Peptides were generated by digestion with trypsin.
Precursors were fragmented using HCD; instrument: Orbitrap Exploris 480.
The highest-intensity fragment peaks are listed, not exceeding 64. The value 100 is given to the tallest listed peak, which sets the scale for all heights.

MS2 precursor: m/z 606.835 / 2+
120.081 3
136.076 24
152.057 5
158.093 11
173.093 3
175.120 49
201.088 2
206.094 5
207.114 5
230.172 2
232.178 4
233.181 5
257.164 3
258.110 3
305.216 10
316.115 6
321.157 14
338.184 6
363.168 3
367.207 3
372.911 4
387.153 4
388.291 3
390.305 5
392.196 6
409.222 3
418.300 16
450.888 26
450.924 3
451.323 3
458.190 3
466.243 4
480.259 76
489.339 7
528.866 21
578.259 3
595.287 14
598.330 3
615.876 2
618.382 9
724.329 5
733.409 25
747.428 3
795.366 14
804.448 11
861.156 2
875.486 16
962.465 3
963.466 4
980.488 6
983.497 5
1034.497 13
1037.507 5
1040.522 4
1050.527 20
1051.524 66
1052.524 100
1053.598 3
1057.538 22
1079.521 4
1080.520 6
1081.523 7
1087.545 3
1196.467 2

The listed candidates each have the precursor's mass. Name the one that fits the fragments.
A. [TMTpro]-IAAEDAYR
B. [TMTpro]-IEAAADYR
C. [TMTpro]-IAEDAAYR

Choice C ([TMTpro]-IAEDAAYR). b and y ions with a match: 9 for A, 7 for B and 13 for C.

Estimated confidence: 0.99
Assigned peaks: 136.076 (imm. Y); 158.093 (y1-NH3); 173.093 (int(AE-CO)); 175.120 (y1); 201.088 (int(AE)); 258.110 (int(DAA)); 305.216 (intact tag); 316.115 (int(AED)); 321.157 (y2-NH3); 338.184 (y2); 387.153 (int(AEDA)); 390.305 (a1); 392.196 (y3-NH3); 409.222 (y3); 418.300 (b1); 480.259 (y4); 489.339 (b2); 578.259 (y5-NH3); 595.287 (y5); 618.382 (b3); 724.329 (y6); 733.409 (b4); 795.366 (y7); 804.448 (b5); 875.486 (b6)